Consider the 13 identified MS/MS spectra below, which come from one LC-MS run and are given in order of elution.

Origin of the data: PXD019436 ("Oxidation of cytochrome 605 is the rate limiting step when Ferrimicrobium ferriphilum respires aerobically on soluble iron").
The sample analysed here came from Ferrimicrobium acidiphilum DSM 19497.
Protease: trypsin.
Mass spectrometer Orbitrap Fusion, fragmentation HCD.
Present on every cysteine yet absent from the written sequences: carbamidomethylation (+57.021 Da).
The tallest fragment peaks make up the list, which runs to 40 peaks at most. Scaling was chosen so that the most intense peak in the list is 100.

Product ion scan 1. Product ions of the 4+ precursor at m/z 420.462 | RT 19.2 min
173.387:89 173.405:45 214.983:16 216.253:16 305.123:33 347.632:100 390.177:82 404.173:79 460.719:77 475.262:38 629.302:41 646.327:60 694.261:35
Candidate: HCMAHGILLGNDGRK (confidence 90%)
Modifications: only the fixed ones | Formula: C69H115N25O20S2 | Share of listed intensity explained: 60% | Bonds covered: 5 of 14 | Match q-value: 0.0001 | Neutral mass: 1677.819 Da
Interpreted peaks: 347.632 (b6(2+)), 404.173 (b7(2+)), 460.719 (b8(2+)), 475.262 (y4), 629.302 (y6-NH3), 646.327 (y6), 694.261 (b6)

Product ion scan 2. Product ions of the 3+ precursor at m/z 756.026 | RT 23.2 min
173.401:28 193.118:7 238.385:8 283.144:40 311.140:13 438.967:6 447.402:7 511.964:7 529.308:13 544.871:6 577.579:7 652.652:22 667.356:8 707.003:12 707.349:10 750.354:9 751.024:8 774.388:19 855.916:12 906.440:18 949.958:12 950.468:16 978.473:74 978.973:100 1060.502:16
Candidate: FYGSTYSQGHTGLGGSHPISGR (confidence 90%)
Modifications: none | Formula: C99H144N30O32 | Share of listed intensity explained: 75% | Bonds covered: 7 of 21 | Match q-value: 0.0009 | Neutral mass: 2265.056 Da
Interpreted peaks: 283.144 (a2), 311.140 (b2), 529.308 (y5), 652.652 (y20(3+)), 707.003 (y21(3+)), 750.354 (p-NH3(3+)), 774.388 (y16(2+)), 855.916 (y17(2+)), 906.440 (y18(2+)), 949.958 (y19(2+)), 950.468 (y19(2+) 13C), 978.473 (y20(2+)), 978.973 (y20(2+) 13C)

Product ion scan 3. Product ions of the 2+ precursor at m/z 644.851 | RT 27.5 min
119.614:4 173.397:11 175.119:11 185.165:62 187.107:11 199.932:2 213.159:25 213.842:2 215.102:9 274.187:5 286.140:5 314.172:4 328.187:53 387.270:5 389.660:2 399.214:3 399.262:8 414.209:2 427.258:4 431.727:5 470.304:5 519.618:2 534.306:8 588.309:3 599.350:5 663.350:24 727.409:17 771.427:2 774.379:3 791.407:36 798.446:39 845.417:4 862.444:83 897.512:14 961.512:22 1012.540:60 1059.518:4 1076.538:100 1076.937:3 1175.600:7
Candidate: LVDVAQEM(ox)IVR (confidence 99%)
Modifications: oxidation on M8 | Formula: C55H97N15O18S | Share of listed intensity explained: 94% | Bonds covered: 10 of 10 | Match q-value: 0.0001 | Neutral mass: 1287.687 Da
Interpreted peaks: 175.119 (y1), 185.165 (a2), 187.107 (VD-CO internal), 213.159 (b2), 215.102 (VD internal), 274.187 (y2), 286.140 (DVA internal), 314.172 (VDV internal), 328.187 (b3), 387.270 (y3), 399.262 (a4), 427.258 (b4), 431.727 (y7(2+)), 534.306 (y4), 588.309 (y10(2+)), 599.350 (y5-CH4SO), 663.350 (y5), 727.409 (y6-CH4SO), 774.379 (y6-NH3), 791.407 (y6), 798.446 (y7-CH4SO), 845.417 (y7-NH3), 862.444 (y7), 897.512 (y8-CH4SO), 961.512 (y8), 1012.540 (y9-CH4SO), 1059.518 (y9-NH3), 1076.538 (y9), 1175.600 (y10)

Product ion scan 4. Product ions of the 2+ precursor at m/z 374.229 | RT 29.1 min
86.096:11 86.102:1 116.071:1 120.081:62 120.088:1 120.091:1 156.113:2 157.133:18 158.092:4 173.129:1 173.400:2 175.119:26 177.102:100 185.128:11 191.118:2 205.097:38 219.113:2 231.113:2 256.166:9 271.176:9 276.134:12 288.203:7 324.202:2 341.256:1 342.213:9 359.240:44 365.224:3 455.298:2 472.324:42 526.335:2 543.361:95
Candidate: GFAIAIR (confidence 99%)
Modifications: none | Formula: C35H58N10O8 | Share of listed intensity explained: 97% | Bonds covered: 5 of 6 | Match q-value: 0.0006 | Neutral mass: 746.443 Da
Interpreted peaks: 86.096 (immonium L/I), 120.081 (immonium F), 157.133 (AI-CO internal), 158.092 (y1-NH3), 175.119 (y1), 177.102 (a2), 185.128 (AI internal), 191.118 (FA-CO internal), 205.097 (b2), 219.113 (FA internal), 256.166 (AIA internal), 271.176 (y2-NH3), 276.134 (b3), 288.203 (y2), 342.213 (y3-NH3), 359.240 (y3), 365.224 (p-H2O(2+)), 455.298 (y4-NH3), 472.324 (y4), 526.335 (y5-NH3), 543.361 (y5)

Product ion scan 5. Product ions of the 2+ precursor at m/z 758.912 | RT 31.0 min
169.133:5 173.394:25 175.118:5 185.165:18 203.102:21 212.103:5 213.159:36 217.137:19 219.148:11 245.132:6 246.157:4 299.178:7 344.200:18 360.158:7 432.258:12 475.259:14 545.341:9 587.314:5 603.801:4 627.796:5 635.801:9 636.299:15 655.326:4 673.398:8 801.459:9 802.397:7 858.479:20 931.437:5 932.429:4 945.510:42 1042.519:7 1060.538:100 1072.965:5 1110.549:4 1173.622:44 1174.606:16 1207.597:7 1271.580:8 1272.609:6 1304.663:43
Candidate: LVMIDSGQQLSVAR (confidence 99%)
Modifications: none | Formula: C64H113N19O21S | Share of listed intensity explained: 69% | Bonds covered: 11 of 13 | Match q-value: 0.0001 | Neutral mass: 1515.809 Da
Interpreted peaks: 175.118 (y1), 185.165 (a2), 213.159 (b2), 217.137 (MI-CO internal), 245.132 (MI internal), 246.157 (y2), 344.200 (b3), 360.158 (MID internal), 432.258 (y4), 545.341 (y5), 587.314 (y11(2+)), 673.398 (y6), 801.459 (y7), 858.479 (y8), 945.510 (y9), 1042.519 (y10-H2O), 1060.538 (y10), 1173.622 (y11), 1304.663 (y12)

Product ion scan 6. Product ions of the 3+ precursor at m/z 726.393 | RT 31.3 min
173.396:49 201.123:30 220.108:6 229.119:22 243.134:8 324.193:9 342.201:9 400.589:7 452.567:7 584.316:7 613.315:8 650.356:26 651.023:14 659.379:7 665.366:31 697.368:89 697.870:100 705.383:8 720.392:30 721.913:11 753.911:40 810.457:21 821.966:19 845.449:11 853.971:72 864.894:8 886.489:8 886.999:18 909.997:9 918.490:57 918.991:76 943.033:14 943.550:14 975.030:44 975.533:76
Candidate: EVLESLLPEHRPIGEALM(ox)K (confidence 90%)
Modifications: oxidation on M18 | Formula: C96H161N25O30S | Share of listed intensity explained: 84% | Bonds covered: 7 of 18 | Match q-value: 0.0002 | Neutral mass: 2176.157 Da
Interpreted peaks: 201.123 (a2), 229.119 (b2), 243.134 (LE internal), 324.193 (b3-H2O), 342.201 (b3), 584.316 (y10(2+)), 650.356 (y17(3+)), 665.366 (y12-CH4SO(2+)), 697.368 (y12(2+)), 697.870 (y12(2+) 13C), 720.392 (p-H2O(3+)), 721.913 (y13-CH4SO(2+)), 753.911 (y13(2+)), 810.457 (y14(2+)), 821.966 (y15-CH4SO(2+)), 845.449 (y15-NH3(2+)), 853.971 (y15(2+)), 886.489 (y16-CH4SO(2+)), 918.490 (y16(2+)), 918.991 (y16(2+) 13C), 943.033 (y17-CH4SO(2+)), 975.030 (y17(2+)), 975.533 (y17(2+) 13C)

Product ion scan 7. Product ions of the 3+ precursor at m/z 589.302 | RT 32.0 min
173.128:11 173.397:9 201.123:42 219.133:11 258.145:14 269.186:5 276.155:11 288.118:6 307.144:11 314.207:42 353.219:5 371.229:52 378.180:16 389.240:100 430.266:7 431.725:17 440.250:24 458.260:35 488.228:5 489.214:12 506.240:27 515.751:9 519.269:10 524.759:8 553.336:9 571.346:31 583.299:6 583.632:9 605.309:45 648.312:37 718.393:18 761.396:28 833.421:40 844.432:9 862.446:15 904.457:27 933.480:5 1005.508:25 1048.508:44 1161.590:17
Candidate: SRFQELTADLVQACK (confidence 99%)
Modifications: only the fixed ones | Formula: C75H124N22O25S | Share of listed intensity explained: 52% | Bonds covered: 10 of 14 | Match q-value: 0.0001 | Neutral mass: 1764.884 Da
Interpreted peaks: 288.118 (TAD internal), 307.144 (y2), 378.180 (y3), 431.725 (b7(2+)), 488.228 (y4-H2O), 489.214 (y4-NH3), 506.240 (y4), 515.751 (b9-H2O(2+)), 519.269 (b4), 524.759 (b9(2+)), 583.299 (p-H2O(3+)), 583.632 (p-NH3(3+)), 605.309 (y5), 648.312 (b5), 718.393 (y6), 761.396 (b6), 833.421 (y7), 844.432 (b7-H2O), 862.446 (b7), 904.457 (y8), 933.480 (b8), 1005.508 (y9), 1048.508 (b9), 1161.590 (b10)

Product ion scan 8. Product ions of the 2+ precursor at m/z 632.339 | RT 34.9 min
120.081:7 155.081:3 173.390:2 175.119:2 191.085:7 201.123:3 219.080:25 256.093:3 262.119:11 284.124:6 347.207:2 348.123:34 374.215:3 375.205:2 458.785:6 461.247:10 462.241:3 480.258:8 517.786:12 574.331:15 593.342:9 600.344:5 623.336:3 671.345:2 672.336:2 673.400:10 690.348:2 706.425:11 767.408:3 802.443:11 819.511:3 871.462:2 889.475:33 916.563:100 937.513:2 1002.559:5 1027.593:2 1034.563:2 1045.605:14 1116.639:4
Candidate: M(ox)AEPIIISFAR (confidence 90%)
Modifications: oxidation on M1 | Formula: C57H94N14O16S | Share of listed intensity explained: 67% | Bonds covered: 9 of 10 | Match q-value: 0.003 | Neutral mass: 1262.663 Da
Interpreted peaks: 120.081 (immonium F), 155.081 (b2-CH4SO), 175.119 (y1), 191.085 (a2), 201.123 (IS internal), 219.080 (b2), 284.124 (b3-CH4SO), 348.123 (b3), 458.785 (y8(2+)), 462.241 (y4-H2O), 480.258 (y4), 593.342 (y5), 600.344 (p-CH4SO(2+)), 623.336 (p-H2O(2+)), 671.345 (b6), 706.425 (y6), 819.511 (y7), 871.462 (b8), 916.563 (y8), 1027.593 (y9-H2O), 1045.605 (y9), 1116.639 (y10)
Probably co-isolated: GGFLSEVISAQR/2 at m/z 632.34, with 262.119 (b3), 374.215 (y3), 375.205 (b4), 461.247 (y4), 574.331 (y5), 673.400 (y6), 690.348 (b7), 802.443 (y7), 889.475 (y8), 1002.559 (y9)

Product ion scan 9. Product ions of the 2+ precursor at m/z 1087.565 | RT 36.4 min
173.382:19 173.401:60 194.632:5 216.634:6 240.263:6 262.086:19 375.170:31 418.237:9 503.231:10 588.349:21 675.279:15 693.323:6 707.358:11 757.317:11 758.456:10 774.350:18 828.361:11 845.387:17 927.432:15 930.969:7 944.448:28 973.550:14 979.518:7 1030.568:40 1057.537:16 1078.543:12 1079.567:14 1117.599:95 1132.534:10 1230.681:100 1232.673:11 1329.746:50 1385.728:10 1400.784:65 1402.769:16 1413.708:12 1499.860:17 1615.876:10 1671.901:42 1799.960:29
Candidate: M(ox)NIQGDVAVISGGASGLGLATAR (confidence 99%)
Modifications: oxidation on M1 | Formula: C90H156N28O32S | Share of listed intensity explained: 77% | Bonds covered: 13 of 22 | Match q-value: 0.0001 | Neutral mass: 2173.115 Da
Interpreted peaks: 262.086 (b2), 375.170 (b3), 418.237 (y4), 503.231 (b4), 588.349 (y6), 675.279 (b6), 757.317 (b7-NH3), 758.456 (y8), 774.350 (b7), 828.361 (b8-NH3), 845.387 (b8), 927.432 (b9-NH3), 944.448 (b9), 973.550 (y11), 1030.568 (y12), 1057.537 (b10), 1078.543 (p-H2O(2+)), 1117.599 (y13), 1230.681 (y14), 1329.746 (y15), 1400.784 (y16), 1499.860 (y17), 1671.901 (y19), 1799.960 (y20)

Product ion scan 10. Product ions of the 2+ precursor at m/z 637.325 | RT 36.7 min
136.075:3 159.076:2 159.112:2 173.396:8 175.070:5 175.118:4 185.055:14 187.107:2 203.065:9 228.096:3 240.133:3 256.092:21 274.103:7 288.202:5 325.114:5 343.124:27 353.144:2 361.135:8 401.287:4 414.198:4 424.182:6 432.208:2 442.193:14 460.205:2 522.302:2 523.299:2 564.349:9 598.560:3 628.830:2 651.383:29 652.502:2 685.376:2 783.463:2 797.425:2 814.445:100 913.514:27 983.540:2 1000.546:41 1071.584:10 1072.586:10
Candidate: DSASVYSYLLR (confidence 99%)
Modifications: none | Formula: C57H88N14O19 | Share of listed intensity explained: 89% | Bonds covered: 9 of 10 | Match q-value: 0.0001 | Neutral mass: 1272.635 Da
Interpreted peaks: 136.075 (immonium Y), 159.076 (SA internal), 159.112 (SV-CO internal), 175.070 (a2), 175.118 (y1), 185.055 (b2-H2O), 187.107 (SV internal), 203.065 (b2), 256.092 (b3-H2O), 274.103 (b3), 288.202 (y2), 343.124 (b4-H2O), 361.135 (b4), 401.287 (y3), 432.208 (a5), 442.193 (b5-H2O), 460.205 (b5), 564.349 (y4), 651.383 (y5), 797.425 (y6-NH3), 814.445 (y6), 913.514 (y7), 1000.546 (y8), 1071.584 (y9), 1072.586 (y9 13C)

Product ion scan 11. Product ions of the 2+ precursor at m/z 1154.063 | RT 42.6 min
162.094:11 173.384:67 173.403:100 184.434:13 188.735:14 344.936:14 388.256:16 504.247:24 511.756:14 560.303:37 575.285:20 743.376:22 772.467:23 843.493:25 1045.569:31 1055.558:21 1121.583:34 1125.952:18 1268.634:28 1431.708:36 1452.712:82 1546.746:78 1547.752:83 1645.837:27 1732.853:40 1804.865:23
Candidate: FVEQASVDYFDYAVIGDAVAK (confidence 99%)
Modifications: none | Formula: C107H155N23O34 | Share of listed intensity explained: 57% | Bonds covered: 12 of 20 | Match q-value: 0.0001 | Neutral mass: 2306.111 Da
Interpreted peaks: 388.256 (y4), 504.247 (b4), 560.303 (y6), 575.285 (b5), 743.376 (b7-H2O), 772.467 (y8), 843.493 (y9), 1121.583 (y11), 1268.634 (y12), 1431.708 (y13), 1546.746 (y14), 1547.752 (y14 13C), 1645.837 (y15), 1732.853 (y16), 1804.865 (b16)

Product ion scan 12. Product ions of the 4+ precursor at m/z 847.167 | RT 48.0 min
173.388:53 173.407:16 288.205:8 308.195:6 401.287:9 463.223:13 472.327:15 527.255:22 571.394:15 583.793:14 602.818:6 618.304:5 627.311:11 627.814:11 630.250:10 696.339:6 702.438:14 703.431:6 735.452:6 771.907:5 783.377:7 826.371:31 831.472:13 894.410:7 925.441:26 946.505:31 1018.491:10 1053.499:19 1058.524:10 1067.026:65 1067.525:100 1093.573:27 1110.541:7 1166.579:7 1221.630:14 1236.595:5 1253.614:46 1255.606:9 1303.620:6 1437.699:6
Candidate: ADDRGDPVVQLSPPLVCESEQFDEMVAILR (confidence 99%)
Modifications: only the fixed ones | Formula: C145H233N39O50S2 | Share of listed intensity explained: 82% | Bonds covered: 17 of 29 | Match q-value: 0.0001 | Neutral mass: 3384.639 Da
Interpreted peaks: 288.205 (y2), 308.195 (PPL internal), 401.287 (y3), 463.223 (b9(2+)), 472.327 (y4), 527.255 (b10(2+)), 571.394 (y5), 583.793 (b11(2+)), 618.304 (b12-H2O(2+)), 627.311 (b12(2+)), 627.814 (b12(2+) 13C), 630.250 (b6), 696.339 (PPLVCE internal), 702.438 (y6), 771.907 (b15-H2O(2+)), 826.371 (b8), 831.472 (y7), 925.441 (b9), 946.505 (y8), 1018.491 (b19(2+)), 1053.499 (b10), 1067.026 (y18(2+)), 1067.525 (y18(2+) 13C), 1093.573 (y9), 1110.541 (y19(2+)), 1166.579 (b11), 1221.630 (y10), 1236.595 (b12-NH3), 1253.614 (b12), 1437.699 (y12)

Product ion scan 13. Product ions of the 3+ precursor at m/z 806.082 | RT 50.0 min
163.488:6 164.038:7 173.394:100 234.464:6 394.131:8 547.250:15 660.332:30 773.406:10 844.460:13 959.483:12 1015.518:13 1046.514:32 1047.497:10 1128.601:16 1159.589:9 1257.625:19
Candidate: LDQILM(ox)GDLLEISDALIQDER (confidence 90%)
Modifications: oxidation on M6 | Formula: C103H174N26O38S | Share of listed intensity explained: 55% | Bonds covered: 9 of 20 | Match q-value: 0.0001 | Neutral mass: 2415.224 Da
Interpreted peaks: 547.250 (y4), 660.332 (y5), 773.406 (y6), 844.460 (y7), 959.483 (y8), 1015.518 (b9), 1046.514 (y9), 1128.601 (b10), 1159.589 (y10), 1257.625 (b11)